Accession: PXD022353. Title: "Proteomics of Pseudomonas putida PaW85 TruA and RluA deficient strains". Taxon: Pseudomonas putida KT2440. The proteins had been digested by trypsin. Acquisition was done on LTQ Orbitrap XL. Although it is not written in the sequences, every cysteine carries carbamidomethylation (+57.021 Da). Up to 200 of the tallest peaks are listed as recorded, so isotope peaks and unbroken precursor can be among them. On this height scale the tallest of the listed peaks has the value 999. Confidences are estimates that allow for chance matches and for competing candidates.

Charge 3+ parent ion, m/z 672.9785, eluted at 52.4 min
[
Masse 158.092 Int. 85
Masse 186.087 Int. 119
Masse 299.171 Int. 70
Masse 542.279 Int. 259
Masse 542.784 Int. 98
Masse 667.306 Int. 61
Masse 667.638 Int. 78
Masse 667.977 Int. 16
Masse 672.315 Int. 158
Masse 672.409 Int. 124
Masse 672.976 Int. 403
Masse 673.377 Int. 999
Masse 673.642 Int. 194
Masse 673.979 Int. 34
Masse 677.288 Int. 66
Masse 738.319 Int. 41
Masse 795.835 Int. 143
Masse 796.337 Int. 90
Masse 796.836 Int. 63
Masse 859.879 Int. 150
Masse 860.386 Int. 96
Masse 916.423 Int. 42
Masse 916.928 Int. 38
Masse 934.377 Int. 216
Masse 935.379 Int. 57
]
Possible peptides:
* NALKDVGRNDPCPCGSEK | 0.90
PTMs: only the fixed ones; Chemical formula: C80H133N27O30S2; Monoisotopic mass: 2015.9153 Da; Matched intensity: 59%; Bonds covered: 6 of 17; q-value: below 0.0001; Protein's organism: Pseudomonas putida; Precursor neutral mass: 2015.914 Da; Stretches of unproven order: N1-A2, V6-D10, P11-C12, P13-K18
Fragment ions:
precursor^3+ 672.976
b10^2+ 542.279
y8 934.377
y15^2+ 859.879
y14^2+ 795.835
b2 186.087
b10^2+ isotope 542.784
y15^2+ isotope 860.386
y14^2+ isotope 796.337
a2 158.092
precursor-17^3+ isotope 667.638
b3 299.171
y6 677.288
y14^2+ 2nd isotope 796.836
precursor-17^3+ 667.306
y8 isotope 935.379
y16^2+ 916.423
y13^2+ 738.319
y16^2+ isotope 916.928
precursor-17^3+ 2nd isotope 667.977